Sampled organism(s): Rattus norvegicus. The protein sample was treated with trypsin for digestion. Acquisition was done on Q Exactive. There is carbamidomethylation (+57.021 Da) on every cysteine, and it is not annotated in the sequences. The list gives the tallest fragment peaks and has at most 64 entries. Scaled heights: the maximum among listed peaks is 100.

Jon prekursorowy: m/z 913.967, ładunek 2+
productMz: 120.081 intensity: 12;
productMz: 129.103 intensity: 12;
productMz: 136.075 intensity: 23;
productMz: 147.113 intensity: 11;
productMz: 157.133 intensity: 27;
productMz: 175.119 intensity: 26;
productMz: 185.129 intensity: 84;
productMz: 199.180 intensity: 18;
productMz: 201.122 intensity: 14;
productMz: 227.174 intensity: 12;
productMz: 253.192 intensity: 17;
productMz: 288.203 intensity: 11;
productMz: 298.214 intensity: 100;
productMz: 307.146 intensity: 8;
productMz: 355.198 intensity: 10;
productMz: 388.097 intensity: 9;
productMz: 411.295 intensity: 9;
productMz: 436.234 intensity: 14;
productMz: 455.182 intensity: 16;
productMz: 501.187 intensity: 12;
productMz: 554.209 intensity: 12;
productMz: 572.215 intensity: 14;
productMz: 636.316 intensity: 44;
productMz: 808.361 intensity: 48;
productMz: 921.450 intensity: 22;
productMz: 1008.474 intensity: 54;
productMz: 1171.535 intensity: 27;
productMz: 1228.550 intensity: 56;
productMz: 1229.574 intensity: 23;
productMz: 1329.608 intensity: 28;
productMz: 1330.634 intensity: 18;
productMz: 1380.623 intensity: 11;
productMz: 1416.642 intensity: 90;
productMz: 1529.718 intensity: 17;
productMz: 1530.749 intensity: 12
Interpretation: ALLISTGYSLGDAEFNR
Reliability: 0.99
Other contenders: none found
Mods: none; Explained intensity: 79%; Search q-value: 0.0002; Source protein: Actinin alpha 4 (Actn4, A0ABK0LPR4); Position in protein: 817-833; Neutral mass: 1825.919 Da
Assigned peaks: 120.08 is immonium F | 136.08 is immonium Y | 157.13 is a2 | 175.12 is y1 | 185.13 is b2 | 199.18 is LL-CO internal | 201.12 is IS internal | 227.17 is LL internal | 298.21 is b3 | 411.30 is b4 | 436.23 is y3 | 636.32 is y5 | 808.36 is y7 | 921.45 is y8 | 1008.47 is y9 | 1171.54 is y10 | 1228.55 is y11 | 1329.61 is y12 | 1416.64 is y13 | 1529.72 is y14